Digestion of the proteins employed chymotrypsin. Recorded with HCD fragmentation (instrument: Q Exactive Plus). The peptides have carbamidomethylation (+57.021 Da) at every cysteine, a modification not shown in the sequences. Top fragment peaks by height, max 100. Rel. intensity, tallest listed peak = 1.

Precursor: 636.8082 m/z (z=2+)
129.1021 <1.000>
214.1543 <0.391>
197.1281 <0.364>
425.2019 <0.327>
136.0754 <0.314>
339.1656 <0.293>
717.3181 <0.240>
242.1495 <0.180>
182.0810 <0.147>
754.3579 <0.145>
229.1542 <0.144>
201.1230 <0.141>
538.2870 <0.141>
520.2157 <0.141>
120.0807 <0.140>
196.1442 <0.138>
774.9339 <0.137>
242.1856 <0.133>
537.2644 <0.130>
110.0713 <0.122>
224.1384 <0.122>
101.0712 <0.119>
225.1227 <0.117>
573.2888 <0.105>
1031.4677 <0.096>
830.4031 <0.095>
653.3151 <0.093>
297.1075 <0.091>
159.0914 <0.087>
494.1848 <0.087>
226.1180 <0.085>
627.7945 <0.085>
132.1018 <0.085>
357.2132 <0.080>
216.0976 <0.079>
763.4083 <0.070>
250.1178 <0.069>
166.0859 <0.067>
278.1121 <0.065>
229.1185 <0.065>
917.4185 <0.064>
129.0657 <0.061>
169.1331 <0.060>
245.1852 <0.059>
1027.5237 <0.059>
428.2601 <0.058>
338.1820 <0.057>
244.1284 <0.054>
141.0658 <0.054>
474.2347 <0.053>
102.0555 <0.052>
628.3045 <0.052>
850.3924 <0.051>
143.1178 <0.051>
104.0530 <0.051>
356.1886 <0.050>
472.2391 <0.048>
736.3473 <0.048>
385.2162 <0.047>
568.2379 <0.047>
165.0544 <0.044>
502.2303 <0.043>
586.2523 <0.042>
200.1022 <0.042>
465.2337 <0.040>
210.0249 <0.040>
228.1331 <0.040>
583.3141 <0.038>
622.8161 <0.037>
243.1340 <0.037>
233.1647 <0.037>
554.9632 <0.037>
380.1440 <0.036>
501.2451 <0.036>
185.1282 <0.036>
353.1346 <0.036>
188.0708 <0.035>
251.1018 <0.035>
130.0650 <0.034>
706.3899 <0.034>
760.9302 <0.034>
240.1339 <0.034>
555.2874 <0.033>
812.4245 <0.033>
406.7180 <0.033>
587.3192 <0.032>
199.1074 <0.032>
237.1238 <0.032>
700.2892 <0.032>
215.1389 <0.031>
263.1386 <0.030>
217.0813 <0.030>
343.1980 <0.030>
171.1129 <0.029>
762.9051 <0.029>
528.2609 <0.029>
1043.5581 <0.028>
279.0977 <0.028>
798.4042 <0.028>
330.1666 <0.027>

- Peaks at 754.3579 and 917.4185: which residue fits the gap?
  The spacing of 163.0606 matches tyrosine (Y), whose residue mass is 163.0633.

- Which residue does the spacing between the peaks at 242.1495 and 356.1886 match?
  The two peaks differ by 114.0391; this matches asparagine (N), residue mass 114.0429.

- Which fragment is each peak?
  182.0810 y1, 297.1075 y2, 425.2019 y3, 538.2870 y4, 653.3151 y5, 754.3579 y6, 917.4185 y7, 1031.4677 y8, 242.1495 b2, 356.1886 b3, 279.0977 y2-18, 736.3473 y6-18, 224.1384 b2-18, 225.1227 b2-17, 338.1820 b3-18, 339.1656 b3-17, 501.2451 b4-18, 502.2303 b4-17, 717.3181 b6-18, 830.4031 b7-18, 537.2644 b9-18^2, 101.0712 a1, 214.1543 a2, 627.7945 precursor-18^2, 330.1666 internal TDI, 357.2132 internal DIK, 380.1440 internal YTD, 472.2391 internal DIKD, 494.1848 internal NYTD, 136.0754 Imm-Y

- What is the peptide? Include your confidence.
  QLNYTDIKDY, probability 99%

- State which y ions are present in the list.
  y1, y2, y3, y4, y5, y6, y7 and y8.

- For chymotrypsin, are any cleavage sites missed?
  The missed-cleavage count is 2, with no cut after L2 and Y4.

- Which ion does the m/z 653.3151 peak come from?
  m/z 653.3151 is due to y5, that is, the last 5 residues (DIKDY), charge 1+.